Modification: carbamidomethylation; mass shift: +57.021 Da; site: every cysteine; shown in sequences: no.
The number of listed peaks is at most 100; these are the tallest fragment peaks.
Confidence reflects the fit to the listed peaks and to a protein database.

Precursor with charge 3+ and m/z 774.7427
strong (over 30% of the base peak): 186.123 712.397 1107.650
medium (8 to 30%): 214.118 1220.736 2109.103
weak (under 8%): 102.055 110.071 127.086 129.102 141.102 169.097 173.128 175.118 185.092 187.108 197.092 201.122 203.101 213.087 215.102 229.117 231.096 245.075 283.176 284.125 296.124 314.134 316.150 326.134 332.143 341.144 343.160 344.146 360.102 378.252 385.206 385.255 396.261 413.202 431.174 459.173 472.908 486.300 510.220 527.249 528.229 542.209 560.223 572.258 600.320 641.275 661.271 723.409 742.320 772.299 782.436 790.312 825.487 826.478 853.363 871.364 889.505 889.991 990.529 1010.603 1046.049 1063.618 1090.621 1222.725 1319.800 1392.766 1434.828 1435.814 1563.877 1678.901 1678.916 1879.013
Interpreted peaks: 102.06 (immonium E), 173.13 (internal TV-CO), 175.12 (y1), 185.09 (internal TT-H2O), 186.12 (a2), 187.11 (internal VD-CO), 197.09 (b2-NH3), 201.12 (internal TV), 203.10 (internal TT), 213.09 (internal ET-H2O), 214.12 (b2), 215.10 (internal VD), 229.12 (internal VE), 231.10 (internal ET), 245.08 (internal DE), 283.18 (internal PGK), 314.13 (internal ETT-H2O), 316.15 (internal TVD), 326.13 (b3-NH3), 332.14 (internal ETT), 343.16 (b3), 344.15 (internal VDE), 360.10 (internal DED), 385.26 (y3), 396.26 (internal LPGK), 459.17 (internal VDED), 486.30 (y4), 527.25 (b5-H2O), 528.23 (b5-NH3), 712.40 (y6), 742.32 (b7-NH3), 782.44 (y14²⁺), 825.49 (y7), 871.36 (b8-NH3), 990.53 (y18²⁺), 1010.60 (y9), 1046.05 (y19-H2O²⁺), 1090.62 (y10-NH3), 1107.65 (y10), 1220.74 (y11), 1319.80 (y12), 1434.83 (y13), 1563.88 (y14), 1678.90 (y15), 1879.01 (y17), 2109.10 (y19)
Interpretation: NVETTVDEDVLPGKLPETPLR
Probability: 99%
Elemental formula: C101H168N26O36; Theoretical neutral mass: 2321.2115 Da; Share of listed intensity explained: 83%; Backbone bonds with an ion: 15 of 20; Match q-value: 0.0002; Precursor neutral mass: 2321.206 Da; Order taken from the database: N1-V2, T5-V6, G13-K14, P16-E17, P19-L20

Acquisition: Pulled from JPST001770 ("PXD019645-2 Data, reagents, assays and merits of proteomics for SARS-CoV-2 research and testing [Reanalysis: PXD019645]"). Protein digestion was performed with trypsin. Instrument: Orbitrap Fusion Lumos.